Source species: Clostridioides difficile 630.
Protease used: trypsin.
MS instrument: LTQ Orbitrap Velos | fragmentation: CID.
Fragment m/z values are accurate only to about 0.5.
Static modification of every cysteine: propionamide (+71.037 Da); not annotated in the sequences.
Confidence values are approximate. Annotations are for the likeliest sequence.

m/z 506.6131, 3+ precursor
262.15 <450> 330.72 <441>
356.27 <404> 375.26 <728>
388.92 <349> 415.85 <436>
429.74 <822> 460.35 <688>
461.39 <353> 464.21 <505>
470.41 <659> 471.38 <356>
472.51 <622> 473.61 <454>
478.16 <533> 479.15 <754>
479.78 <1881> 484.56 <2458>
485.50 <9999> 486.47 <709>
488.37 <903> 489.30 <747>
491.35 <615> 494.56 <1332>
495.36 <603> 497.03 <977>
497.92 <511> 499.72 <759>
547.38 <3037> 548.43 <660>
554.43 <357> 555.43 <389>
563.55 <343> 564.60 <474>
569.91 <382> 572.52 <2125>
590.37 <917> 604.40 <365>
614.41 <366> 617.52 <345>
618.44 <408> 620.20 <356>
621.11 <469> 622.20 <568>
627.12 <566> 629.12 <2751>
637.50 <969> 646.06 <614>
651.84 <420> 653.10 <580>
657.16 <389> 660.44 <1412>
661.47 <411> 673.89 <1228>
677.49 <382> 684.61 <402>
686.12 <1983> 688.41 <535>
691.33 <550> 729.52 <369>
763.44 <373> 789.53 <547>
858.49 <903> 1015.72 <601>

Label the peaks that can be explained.
y(4) 460.35, y(5) +S 547.38, y(6) +I 660.44, y(6)++ 330.72, y(7) +E 789.53, y(9) +PE 1015.72, y(10)++ +K 572.52, y(11)++ +L 629.12, y(12)++ +N 686.12, b(2) +M[Oxidation]N 262.15, b(3) +L 375.26, b(6) +KPE 729.52, b(7) +E 858.49, b(7)++ 429.74, y(5) iso1 548.43, y(6) iso1 661.47

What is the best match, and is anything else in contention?
* M[Oxidation]NLKPEEISSIIK (firm)

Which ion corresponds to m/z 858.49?
The peak at m/z 858.49 is the ion b(7), which here means the first 7 residues (MNLKPEE), charge 1+.

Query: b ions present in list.
b2, b3, b6 and b7.